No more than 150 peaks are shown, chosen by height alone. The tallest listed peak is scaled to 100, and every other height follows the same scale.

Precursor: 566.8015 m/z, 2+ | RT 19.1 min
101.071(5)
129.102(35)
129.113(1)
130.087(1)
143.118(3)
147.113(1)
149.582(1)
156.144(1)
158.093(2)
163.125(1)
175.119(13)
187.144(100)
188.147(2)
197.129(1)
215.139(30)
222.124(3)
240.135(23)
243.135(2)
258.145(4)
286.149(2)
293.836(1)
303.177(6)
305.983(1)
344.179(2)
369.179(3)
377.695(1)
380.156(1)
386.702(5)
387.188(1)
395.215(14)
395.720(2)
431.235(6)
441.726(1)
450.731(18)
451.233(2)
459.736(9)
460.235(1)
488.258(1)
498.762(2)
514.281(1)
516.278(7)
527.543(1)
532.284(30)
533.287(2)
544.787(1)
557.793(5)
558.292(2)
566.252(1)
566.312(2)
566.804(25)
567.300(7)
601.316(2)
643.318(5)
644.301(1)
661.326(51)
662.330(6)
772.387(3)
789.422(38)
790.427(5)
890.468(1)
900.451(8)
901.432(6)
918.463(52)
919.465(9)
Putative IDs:
1. TLEKETQQR | high
PTMs: none | Chemical formula: C46H81N15O18 | Calculated mass: 1131.5884 Da | Backbone bonds with an ion: 8 of 8 | Protein match: Nestin (NES, P48681) | Taxon: Homo sapiens | Order not fixed by the main ion series: none
Interpreted peaks: 187.14 [a2]; 918.46 [y7]; 661.33 [y5]; 789.42 [y6]; 532.28 [y4]; 215.14 [b2]; 566.80 [parent²⁺]; 240.14 [internal EK-H2O]; 450.73 [y7-H2O²⁺]; 395.22 [y6²⁺]; 175.12 [y1]; 459.74 [y7²⁺]; 919.47 [y7 isotope]; 900.45 [y7-H2O]; 516.28 [y8²⁺]; 567.30 [parent²⁺ isotope]; 662.33 [y5 isotope]; 431.24 [y3]; 303.18 [y2]; 901.43 [y7-NH3]; 101.07 [imm(Q)]; 386.70 [y6-NH3²⁺]; 557.79 [parent-H2O²⁺]; 643.32 [y5-H2O]; 790.43 [y6 isotope]; 258.15 [internal EK]; 369.18 [internal EKE-H2O]; 772.39 [y6-NH3]; 344.18 [b3]; 188.15 [a2 isotope]; 286.15 [y2-NH3]; 533.29 [y4 isotope]; 558.29 [parent-H2O²⁺ isotope]; 601.32 [b5]; 451.23 [y7-H2O²⁺ isotope]; 395.72 [y6²⁺ isotope]; 158.09 [y1-NH3]; 243.14 [internal LE]; 460.24 [y7²⁺ isotope]; 644.30 [y5-NH3]; 387.19 [internal EKE]; 129.11 [imm(R)]; 197.13 [b2-H2O]

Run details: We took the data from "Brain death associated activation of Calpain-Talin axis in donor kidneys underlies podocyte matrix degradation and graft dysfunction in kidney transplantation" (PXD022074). Organism(s): Homo sapiens. The sample: run type: fraction series; material: kidney cortex biopsy, pooled; fraction: gel slice 04. Digested with trypsin. Mass spectrometer used: Q Exactive HF.